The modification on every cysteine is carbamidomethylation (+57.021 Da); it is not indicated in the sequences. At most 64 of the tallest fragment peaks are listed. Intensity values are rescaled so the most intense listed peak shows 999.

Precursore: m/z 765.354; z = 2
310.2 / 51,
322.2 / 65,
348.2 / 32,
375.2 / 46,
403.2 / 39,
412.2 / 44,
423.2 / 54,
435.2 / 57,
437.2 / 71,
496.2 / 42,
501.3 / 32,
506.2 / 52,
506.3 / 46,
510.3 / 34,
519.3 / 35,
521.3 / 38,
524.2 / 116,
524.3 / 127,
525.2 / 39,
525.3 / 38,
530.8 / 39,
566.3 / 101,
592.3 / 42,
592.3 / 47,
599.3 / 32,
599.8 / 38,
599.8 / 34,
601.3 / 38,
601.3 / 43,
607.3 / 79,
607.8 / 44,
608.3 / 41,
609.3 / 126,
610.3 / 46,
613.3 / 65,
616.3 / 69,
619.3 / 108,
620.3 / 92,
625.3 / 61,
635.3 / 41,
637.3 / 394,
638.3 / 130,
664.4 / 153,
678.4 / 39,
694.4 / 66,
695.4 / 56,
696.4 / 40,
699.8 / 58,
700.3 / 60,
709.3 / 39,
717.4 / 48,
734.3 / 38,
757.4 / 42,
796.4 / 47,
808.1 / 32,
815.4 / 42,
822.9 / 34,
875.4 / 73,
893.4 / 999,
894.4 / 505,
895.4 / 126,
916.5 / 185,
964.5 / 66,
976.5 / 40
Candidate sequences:
  LSDSYAPPDITTSY: probable, 90%
Modifications: none; Formula: C68H100N14O26; Calculated mass: 1528.6933 Da; Explained intensity: 48%; Backbone bonds with an ion: 4 of 13; From protein: Disks large homolog 4 (DLG4, P78352); Protein positions: 251-264; Protein's organism: Homo sapiens; Precursor neutral mass: 1528.693 Da
Ions assigned: 796.4 [y7+], 893.4 [y8+], 964.5 [y9+], 403.2 [b4+], 566.3 [b5+], 637.3 [b6+], 734.3 [b7+], 875.4 [y8-H2O+], 619.3 [b6-H2O+], 375.2 [a4+], 609.3 [a6+], 638.3 [b6+ 13C], 894.4 [y8+ 13C]

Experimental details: Sample from Homo sapiens. Experimental condition: material: neural retina; clinical group: healthy (no visual impairment). The proteins underwent chymotrypsin digestion. Note that the instrument was timsTOF Pro 2. Fragment m/z values are accurate only to about 0.5.